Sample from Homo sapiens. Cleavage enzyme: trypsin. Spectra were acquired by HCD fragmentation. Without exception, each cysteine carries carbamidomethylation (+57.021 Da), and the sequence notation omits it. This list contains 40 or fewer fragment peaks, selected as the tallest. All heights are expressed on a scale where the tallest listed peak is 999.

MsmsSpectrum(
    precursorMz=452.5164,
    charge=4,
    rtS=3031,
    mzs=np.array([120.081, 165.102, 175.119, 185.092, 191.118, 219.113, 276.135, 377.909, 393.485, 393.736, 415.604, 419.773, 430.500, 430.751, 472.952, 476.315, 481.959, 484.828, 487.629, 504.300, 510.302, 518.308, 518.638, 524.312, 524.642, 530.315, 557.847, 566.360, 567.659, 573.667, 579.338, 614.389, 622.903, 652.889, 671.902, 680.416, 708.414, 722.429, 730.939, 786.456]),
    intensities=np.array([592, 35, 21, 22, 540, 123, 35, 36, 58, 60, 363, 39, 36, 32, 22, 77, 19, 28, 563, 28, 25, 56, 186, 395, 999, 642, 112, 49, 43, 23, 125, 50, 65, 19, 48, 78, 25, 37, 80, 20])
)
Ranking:
1. AFQTDLYLLRLRAAR - 99%
PTMs: none | Formula: C82H135N25O21 | Calculated mass: 1806.0264 Da | Explained intensity: 64% | Bond coverage: 8 of 14 | Species: Homo sapiens | Residues whose order the peaks leave open: L8-A14
Annotated peaks: 120.081 = imm. F, 175.119 = y1+, 191.118 = a2+, 219.113 = b2+, 276.135 = internal FQ, 377.909 = y9+++, 415.604 = y10+++, 419.773 = y7-NH3++, 476.315 = y8-NH3++, 484.828 = y8++, 487.629 = y12+++, 530.315 = y13+++, 557.847 = y9-NH3++, 566.360 = y9++, 579.338 = y14+++, 614.389 = y10-NH3++, 622.903 = y10++, 671.902 = y11-NH3++, 680.416 = y11++, 722.429 = y12-NH3++, 730.939 = y12++, 786.456 = y13-NH3++